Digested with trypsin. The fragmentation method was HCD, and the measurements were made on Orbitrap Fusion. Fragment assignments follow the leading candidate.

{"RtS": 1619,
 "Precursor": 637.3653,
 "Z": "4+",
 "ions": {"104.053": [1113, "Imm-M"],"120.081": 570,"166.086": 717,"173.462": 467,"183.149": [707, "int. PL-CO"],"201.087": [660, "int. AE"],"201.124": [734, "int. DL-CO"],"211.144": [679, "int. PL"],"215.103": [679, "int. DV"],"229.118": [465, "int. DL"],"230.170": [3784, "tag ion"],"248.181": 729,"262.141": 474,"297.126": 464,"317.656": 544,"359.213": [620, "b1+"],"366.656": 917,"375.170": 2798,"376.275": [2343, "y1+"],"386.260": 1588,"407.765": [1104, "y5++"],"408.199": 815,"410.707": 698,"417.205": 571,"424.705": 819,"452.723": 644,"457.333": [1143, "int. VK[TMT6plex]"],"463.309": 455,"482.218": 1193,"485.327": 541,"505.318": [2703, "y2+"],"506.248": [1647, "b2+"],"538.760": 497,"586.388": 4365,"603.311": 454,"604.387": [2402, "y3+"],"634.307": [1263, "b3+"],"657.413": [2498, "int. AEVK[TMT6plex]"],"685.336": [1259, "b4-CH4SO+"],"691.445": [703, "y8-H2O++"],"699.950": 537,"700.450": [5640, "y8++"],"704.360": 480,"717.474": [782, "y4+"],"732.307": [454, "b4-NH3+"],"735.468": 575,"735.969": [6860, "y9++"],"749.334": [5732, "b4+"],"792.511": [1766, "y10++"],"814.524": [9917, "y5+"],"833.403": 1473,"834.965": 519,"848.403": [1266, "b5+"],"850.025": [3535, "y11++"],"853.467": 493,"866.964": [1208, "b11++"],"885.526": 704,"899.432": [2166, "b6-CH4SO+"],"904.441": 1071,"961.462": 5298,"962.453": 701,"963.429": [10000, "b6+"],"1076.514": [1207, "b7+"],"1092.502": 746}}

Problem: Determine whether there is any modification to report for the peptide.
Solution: Yes. To report: a TMT 6/10/11-plex tag on the N-terminus, oxidation on M2, a TMT 6/10/11-plex tag on K11 and a TMT 6/10/11-plex tag on K16.

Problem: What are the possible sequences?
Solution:
1. [TMT6plex]-EM[Oxidation]QDVDLAEVK[TMT6plex]PLVEK[TMT6plex] (almost certain)

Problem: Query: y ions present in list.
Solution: y1, y2, y3, y4, y5, y8, y9, y10 and y11.

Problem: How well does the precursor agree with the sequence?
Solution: theoretical_mz=637.3643; error=+1.5 ppm.

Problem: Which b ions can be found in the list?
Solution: b1, b2, b3, b4, b5, b6, b7 and b11.